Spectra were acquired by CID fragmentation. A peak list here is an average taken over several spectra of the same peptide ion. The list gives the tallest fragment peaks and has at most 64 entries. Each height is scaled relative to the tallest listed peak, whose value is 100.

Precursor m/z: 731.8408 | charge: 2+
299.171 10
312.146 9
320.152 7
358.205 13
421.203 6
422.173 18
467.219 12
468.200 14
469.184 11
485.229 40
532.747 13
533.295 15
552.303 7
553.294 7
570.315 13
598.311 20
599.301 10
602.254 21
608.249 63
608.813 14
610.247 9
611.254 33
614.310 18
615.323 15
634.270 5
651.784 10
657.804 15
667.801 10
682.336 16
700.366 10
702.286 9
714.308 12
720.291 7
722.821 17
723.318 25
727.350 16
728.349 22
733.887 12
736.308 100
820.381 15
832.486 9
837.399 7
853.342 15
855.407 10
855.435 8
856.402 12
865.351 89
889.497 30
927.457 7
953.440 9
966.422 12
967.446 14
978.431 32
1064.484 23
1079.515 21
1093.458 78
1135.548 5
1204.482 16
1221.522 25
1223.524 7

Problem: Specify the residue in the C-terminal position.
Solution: Arginine (R)

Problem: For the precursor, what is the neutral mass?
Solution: Taking the proton mass 1.00728 off the m/z and then multiplying by 2 gives 1461.667 Da.

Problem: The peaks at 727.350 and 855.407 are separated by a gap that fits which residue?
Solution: The gap amounts to 128.057; the matching residue is glutamine (Q) at residue mass 128.059.

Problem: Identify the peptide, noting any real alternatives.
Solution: AGLQDLEQWC[+57.0215]SR (secure)

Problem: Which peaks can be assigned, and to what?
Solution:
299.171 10 GLQ internal
312.146 9 unassigned
320.152 7 unassigned
358.205 13 unassigned
421.203 6 unassigned
422.173 18 y3
467.219 12 b5-H2O
468.200 14 b5-NH3
469.184 11 unassigned
485.229 40 b5
532.747 13 unassigned
533.295 15 unassigned
552.303 7 unassigned
553.294 7 unassigned
570.315 13 a6
598.311 20 b6
599.301 10 unassigned
602.254 21 y9-H2O 2+
608.249 63 y4
608.813 14 unassigned
610.247 9 unassigned
611.254 33 y9 2+
614.310 18 unassigned
615.323 15 unassigned
634.270 5 unassigned
651.784 10 unassigned
657.804 15 unassigned
667.801 10 y10 2+
682.336 16 unassigned
700.366 10 unassigned
702.286 9 unassigned
714.308 12 unassigned
720.291 7 unassigned
722.821 17 prec-H2O 2+
723.318 25 prec-NH3 2+
727.350 16 b7
728.349 22 unassigned
733.887 12 unassigned
736.308 100 y5
820.381 15 unassigned
832.486 9 unassigned
837.399 7 b8-H2O
853.342 15 unassigned
855.407 10 b8
855.435 8 unassigned
856.402 12 unassigned
865.351 89 y6
889.497 30 unassigned
927.457 7 unassigned
953.440 9 unassigned
966.422 12 unassigned
967.446 14 unassigned
978.431 32 y7
1064.484 23 unassigned
1079.515 21 unassigned
1093.458 78 y8
1135.548 5 unassigned
1204.482 16 y9-NH3
1221.522 25 y9
1223.524 7 unassigned

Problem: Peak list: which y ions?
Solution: y3, y4, y5, y6, y7, y8, y9 and y10.

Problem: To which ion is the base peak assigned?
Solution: That peak, m/z 736.308, is y5: the last 5 residues (QWCSR), charge 1+.